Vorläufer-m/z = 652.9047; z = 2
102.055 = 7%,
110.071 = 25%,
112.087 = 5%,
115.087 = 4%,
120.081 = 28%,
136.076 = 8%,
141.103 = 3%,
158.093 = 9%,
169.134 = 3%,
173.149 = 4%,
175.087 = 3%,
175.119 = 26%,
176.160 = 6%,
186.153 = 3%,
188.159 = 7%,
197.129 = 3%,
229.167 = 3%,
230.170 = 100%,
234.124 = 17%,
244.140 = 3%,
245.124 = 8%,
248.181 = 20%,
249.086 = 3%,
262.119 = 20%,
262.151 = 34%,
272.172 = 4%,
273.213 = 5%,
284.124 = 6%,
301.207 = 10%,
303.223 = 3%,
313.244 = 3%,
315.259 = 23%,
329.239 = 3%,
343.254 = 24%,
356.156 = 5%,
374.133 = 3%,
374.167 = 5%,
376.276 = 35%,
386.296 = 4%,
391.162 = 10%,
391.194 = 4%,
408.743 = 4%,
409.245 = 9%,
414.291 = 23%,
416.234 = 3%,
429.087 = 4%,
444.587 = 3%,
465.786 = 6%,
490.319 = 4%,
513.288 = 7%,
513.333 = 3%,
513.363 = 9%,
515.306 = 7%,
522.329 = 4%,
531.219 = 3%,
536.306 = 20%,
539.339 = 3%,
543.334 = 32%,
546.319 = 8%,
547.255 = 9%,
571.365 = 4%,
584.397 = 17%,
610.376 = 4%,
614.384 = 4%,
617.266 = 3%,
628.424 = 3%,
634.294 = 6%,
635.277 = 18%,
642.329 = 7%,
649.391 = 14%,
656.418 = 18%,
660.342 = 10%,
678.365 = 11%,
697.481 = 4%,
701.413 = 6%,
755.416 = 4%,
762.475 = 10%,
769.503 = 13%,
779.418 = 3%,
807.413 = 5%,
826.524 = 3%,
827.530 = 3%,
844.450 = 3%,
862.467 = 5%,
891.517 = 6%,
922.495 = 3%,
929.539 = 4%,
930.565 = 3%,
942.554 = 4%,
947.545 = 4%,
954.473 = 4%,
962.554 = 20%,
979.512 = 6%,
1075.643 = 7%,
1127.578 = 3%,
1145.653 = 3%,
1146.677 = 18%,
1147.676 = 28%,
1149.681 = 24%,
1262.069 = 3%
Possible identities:
#1 (tmt)-IAELLC(cam)K(tmt) [confident]
Modified residues: a TMT 6/10/11-plex tag on the N-terminus, carbamidomethylation on C6 and a TMT 6/10/11-plex tag on K7
Molecular formula: C53[13C]8H107N11[15N]2O15S
Theoretical neutral mass: 1303.7939 Da
Observed mass: 1303.795 Da
Annotation: 376.276 -> y1, 536.306 -> y2, 649.391 -> y3, 762.475 -> y4, 891.517 -> y5, 962.554 -> y6, 343.254 -> b1, 414.291 -> b2, 543.334 -> b3, 656.418 -> b4, 769.503 -> b5, 929.539 -> b6, 315.259 -> a1, 386.296 -> a2, 628.424 -> a4, 102.055 -> imm E, 230.170 -> cleaved tag

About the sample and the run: Sample source (organism): Rattus norvegicus. Sample details: strain: INS-1E; material: cell lysate; medium: Krebs-Ringer bicarbonate HEPES buffer; multiplexed conditions: high glucose 16.7 mM and low glucose 2.5 mM at 5, 30 and 60 min. Proteins were digested with trypsin. The mass spectrometer was LTQ Orbitrap Elite.